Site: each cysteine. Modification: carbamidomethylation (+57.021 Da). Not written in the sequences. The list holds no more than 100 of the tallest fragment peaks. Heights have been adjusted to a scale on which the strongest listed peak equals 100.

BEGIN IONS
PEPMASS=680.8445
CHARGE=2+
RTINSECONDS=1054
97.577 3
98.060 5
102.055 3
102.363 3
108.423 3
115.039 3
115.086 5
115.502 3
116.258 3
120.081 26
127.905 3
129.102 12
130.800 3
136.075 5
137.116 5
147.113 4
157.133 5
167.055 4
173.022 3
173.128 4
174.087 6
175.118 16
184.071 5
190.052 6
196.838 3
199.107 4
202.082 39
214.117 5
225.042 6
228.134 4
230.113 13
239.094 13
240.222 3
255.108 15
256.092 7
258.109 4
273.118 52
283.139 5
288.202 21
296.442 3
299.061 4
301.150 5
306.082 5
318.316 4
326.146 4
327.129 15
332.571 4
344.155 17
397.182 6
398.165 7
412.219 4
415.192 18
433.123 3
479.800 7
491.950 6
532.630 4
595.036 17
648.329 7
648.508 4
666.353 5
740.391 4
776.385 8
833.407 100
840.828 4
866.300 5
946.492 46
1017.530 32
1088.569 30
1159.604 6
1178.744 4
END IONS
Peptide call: NSAAAIGQSSGELR
Confidence: 99%
Mods: none
Elemental formula: C54H93N19O22
Precursor error: +0.1 ppm
Bond coverage: 9 of 13
Protein match: Beta-1,4-galactosyltransferase 1 (B4GALT1, P15291)
Organism: Homo sapiens
Measured neutral mass: 1359.674 Da
Order not shown by the fragments: N1-S2, S9-E12
Fragment ions: 102.055 -> immonium E | 174.087 -> a2 | 175.118 -> y1 | 184.071 -> b2-H2O | 202.082 -> b2 | 214.117 -> int. AAA | 230.113 -> int. SAA | 255.108 -> b3-H2O | 256.092 -> b3-NH3 | 273.118 -> b3 | 288.202 -> y2 | 301.150 -> int. SAAA | 326.146 -> b4-H2O | 327.129 -> b4-NH3 | 344.155 -> b4 | 397.182 -> b5-H2O | 398.165 -> b5-NH3 | 415.192 -> b5 | 648.329 -> y6 | 776.385 -> y7 | 833.407 -> y8 | 946.492 -> y9 | 1017.530 -> y10 | 1088.569 -> y11 | 1159.604 -> y12

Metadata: Taxonomy: Homo sapiens. The study asks how the phosphatase POPX2 influences later stages of cancer metastasis, possibly through angiogenesis. The secretome of POPX2-knockdown and control MDA-MB-231 breast cancer cells was compared by SILAC quantitative proteomics, with three sample sets each split into fractions. Experimental condition: strain: MDA-MB-231; material: conditioned medium (secretome); method: SILAC, Q Exactive. The spectra were recorded with HCD fragmentation.